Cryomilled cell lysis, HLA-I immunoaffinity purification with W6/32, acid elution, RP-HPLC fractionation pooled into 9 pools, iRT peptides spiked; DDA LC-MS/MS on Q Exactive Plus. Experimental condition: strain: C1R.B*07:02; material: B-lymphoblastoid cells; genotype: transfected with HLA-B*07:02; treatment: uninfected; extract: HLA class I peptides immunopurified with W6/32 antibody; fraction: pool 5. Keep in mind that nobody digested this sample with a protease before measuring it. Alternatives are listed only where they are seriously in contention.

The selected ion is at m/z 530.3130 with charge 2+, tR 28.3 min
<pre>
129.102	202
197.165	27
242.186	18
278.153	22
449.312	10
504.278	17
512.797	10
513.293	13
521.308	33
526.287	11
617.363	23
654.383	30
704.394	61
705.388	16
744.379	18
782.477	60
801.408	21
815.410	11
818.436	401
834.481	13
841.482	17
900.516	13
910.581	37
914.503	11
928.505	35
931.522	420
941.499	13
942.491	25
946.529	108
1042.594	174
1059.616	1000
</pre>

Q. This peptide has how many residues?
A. Peptide length = 9 residues.

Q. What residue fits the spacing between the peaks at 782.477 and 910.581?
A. Subtraction gives 128.104, which matches the residue mass of lysine (K) (128.095).

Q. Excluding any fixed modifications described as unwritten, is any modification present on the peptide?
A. No, none.

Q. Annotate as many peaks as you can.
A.
y2 +KM: 278.153
y7: 834.481
y8 +P: 931.522
b6: 654.383
b7 +K: 782.477
b8 +K: 910.581
y8-NH3: 914.503
parent-H2O 2+: 521.308
int. PSDLL: 526.287

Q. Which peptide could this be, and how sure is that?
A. KPSDLLKKM [very high, 99%]